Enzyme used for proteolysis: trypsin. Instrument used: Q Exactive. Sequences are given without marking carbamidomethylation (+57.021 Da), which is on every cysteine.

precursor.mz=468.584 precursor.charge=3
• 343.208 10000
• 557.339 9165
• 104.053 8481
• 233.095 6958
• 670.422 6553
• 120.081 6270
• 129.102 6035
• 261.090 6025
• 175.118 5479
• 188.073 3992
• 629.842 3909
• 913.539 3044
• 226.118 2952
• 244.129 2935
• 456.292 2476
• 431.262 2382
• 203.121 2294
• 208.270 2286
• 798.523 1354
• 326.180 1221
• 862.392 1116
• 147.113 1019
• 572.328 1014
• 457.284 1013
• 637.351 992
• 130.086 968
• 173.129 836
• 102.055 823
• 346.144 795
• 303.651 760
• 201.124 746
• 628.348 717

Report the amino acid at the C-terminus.
Arginine [R].

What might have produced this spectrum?
MEMVDKLTIPAR
Reliability: high

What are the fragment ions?
102.055 -> imm E | 104.053 -> imm M | 175.118 -> y1 | 233.095 -> a2 | 244.129 -> int(DK) | 261.090 -> b2 | 326.180 -> y3-NH3 | 343.208 -> y3 | 346.144 -> int(MVD) | 456.292 -> y4 | 557.339 -> y5 | 572.328 -> y10 2+ | 670.422 -> y6 | 798.523 -> y7 | 913.539 -> y8

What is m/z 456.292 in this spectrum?
m/z 456.292 is labelled y4, which refers to the last 4 residues (IPAR), charge 1+.

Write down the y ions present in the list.
y1, y3, y4, y5, y6, y7, y8 and y10.